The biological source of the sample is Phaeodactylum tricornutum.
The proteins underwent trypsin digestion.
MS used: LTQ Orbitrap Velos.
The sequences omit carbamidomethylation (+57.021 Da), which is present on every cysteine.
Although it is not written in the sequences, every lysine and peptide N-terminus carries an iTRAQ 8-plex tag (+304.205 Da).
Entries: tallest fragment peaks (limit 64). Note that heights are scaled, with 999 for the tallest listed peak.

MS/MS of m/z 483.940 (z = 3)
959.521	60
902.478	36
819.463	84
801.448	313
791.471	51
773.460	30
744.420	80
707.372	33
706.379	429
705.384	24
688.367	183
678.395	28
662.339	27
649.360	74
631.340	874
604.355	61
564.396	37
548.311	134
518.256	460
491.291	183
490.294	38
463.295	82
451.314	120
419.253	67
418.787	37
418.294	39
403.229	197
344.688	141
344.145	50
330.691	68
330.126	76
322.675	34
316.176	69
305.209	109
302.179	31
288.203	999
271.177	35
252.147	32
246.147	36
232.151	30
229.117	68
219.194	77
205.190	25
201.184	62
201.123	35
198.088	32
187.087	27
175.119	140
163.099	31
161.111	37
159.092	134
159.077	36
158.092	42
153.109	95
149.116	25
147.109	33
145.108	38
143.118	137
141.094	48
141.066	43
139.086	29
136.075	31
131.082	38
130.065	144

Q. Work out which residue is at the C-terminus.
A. The residue is arginine (R).

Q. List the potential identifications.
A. WGTGILDDIR
Estimated probability: 99%

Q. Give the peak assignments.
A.
131.082 → internal GT-CO
141.066 → internal GT-H2O
158.092 → y1-NH3
159.077 → internal GT
159.092 → immonium W
175.119 → y1
201.123 → internal LD-CO
229.117 → internal LD
271.177 → y2-NH3
288.203 → y2
316.176 → y5++
344.145 → internal LDD
403.229 → y3
463.295 → a1
491.291 → b1
518.256 → y4
548.311 → b2
631.340 → y5
649.360 → b3
688.367 → b4-H2O
706.379 → b4
744.420 → y6
791.471 → a5
801.448 → y7
819.463 → b5
902.478 → y8
959.521 → y9

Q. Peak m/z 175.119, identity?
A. m/z 175.119 is assigned as y1, that is, the last residue (R), charge 1+.

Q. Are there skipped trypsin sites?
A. It has none.

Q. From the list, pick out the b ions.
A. b1, b2, b3, b4 and b5.